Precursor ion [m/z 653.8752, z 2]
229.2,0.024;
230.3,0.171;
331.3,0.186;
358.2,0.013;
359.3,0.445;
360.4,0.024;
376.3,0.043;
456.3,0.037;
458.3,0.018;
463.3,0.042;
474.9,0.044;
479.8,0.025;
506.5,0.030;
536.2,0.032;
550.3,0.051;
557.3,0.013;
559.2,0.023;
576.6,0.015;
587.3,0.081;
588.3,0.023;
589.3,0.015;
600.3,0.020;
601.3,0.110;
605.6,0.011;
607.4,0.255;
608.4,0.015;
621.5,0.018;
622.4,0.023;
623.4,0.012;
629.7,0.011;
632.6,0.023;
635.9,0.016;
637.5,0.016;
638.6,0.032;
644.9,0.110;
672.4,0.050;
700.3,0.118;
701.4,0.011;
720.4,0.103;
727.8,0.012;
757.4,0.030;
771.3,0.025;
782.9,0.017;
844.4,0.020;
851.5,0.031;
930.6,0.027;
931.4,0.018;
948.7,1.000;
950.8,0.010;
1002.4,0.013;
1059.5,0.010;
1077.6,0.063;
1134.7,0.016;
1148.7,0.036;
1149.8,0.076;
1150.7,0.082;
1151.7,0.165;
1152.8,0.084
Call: [TMT6plex]-EPMIGSSK[TMT6plex] (99%)
Formula: C51[13C]8H101N11[15N]2O17S
Calculated mass: 1305.7368 Da
Precursor mass error: -0.7 ppm
Backbone bonds with an ion: 7 of 7
Source protein: Inorganic polyphosphate/ATP-NAD kinase (PAPYR_2238, A0ABQ8UPW6)
Protein positions: 380-387
Species: Paratrimastix pyriformis
Order taken from the database: none
Ions assigned: a1 (331.3), b1 (359.3), b1 13C (360.4), y1 (376.3), b2 (456.3), y2 (463.3), y7++ (474.9), y3 (550.3), a3 (559.2), b3 (587.3), b3 13C (588.3), y4 (607.4), y4 13C (608.4), parent-H2O++ (644.9), a4 (672.4), b4 (700.3), b4 13C (701.4), y5 (720.4), b5 (757.4), y6 (851.5), y7-H2O (930.6), y7 (948.7)

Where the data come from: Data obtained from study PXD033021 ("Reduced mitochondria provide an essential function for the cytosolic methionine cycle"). Species: Paratrimastix pyriformis. Experimental condition: material: cells; tmt channels: differential centrifugation subcellular fractions (LOPIT). The proteins underwent trypsin digestion. Instrument and fragmentation method: Orbitrap Fusion, CID. Fragment masses are of low resolution, good to about 0.5 m/z.